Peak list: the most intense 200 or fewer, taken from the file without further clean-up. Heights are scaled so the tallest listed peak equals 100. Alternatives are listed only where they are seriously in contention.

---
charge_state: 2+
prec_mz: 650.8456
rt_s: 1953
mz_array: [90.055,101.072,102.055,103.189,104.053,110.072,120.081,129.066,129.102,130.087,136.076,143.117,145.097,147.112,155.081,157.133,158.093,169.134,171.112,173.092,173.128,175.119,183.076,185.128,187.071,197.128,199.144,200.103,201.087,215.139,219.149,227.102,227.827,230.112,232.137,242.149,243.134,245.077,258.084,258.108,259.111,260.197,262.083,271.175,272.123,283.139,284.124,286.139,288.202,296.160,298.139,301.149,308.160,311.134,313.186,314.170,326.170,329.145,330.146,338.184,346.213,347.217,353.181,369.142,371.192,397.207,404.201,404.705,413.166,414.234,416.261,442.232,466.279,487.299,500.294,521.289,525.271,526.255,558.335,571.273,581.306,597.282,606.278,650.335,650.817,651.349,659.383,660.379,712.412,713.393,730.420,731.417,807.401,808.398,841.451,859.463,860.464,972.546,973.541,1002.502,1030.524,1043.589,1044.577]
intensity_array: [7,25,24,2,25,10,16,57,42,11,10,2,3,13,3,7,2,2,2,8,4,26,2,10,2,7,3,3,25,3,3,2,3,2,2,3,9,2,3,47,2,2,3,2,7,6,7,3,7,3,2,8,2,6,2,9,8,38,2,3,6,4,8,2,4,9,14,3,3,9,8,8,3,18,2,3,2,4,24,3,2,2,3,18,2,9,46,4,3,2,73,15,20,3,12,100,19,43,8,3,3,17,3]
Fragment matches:
101.072: a2
102.055: E immonium
129.066: b2
145.097: internal AT-CO
155.081: internal AT-H2O
157.133: internal AL-CO
158.093: y1-NH3
173.092: internal AT
175.119: y1
183.076: internal AE-H2O
185.128: internal AL
200.103: internal AQ
201.087: internal AE
215.139: internal LE-CO
230.112: a3
242.149: internal QL
243.134: internal LE
258.108: b3
259.111: b3 M+1
271.175: y2-NH3
272.123: internal AEA
288.202: y2
296.160: internal EAL-H2O
301.149: a4
311.134: b4-H2O
313.186: internal AQL
314.170: internal EAL
329.145: b4
330.146: b4 M+1
414.234: a5
416.261: y3
442.232: b5
487.299: y4
558.335: y5
571.273: b6
659.383: y6
712.412: y7-H2O
713.393: y7-NH3
730.420: y7
731.417: y7 M+1
841.451: y8-H2O
859.463: y8
860.464: y8 M+1
972.546: y9
973.541: y9 M+1
1043.589: y10
Likeliest peptide: GAEALEATAAQLR - 99%
Modifications: none
Theoretical neutral mass: 1299.6783 Da
Error: -1.3 ppm
Matched intensity: 68%
Cleavages seen: 11 of 12
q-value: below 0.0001
From protein: 3-oxoacyl-(Acyl-carrier-protein) reductase (MXAN_6909, Q1CX50)
Neutral mass: 1299.677 Da

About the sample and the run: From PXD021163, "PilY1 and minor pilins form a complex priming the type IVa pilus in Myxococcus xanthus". Derived from Myxococcus xanthus DK 1622. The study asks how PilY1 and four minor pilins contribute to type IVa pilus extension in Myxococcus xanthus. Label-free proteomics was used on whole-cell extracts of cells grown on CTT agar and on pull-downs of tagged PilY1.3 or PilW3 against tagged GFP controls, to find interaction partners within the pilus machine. Sample details: strain: DK1622 derivative. Peptides were produced with trypsin as the protease. The mass spectrometer was Q Exactive.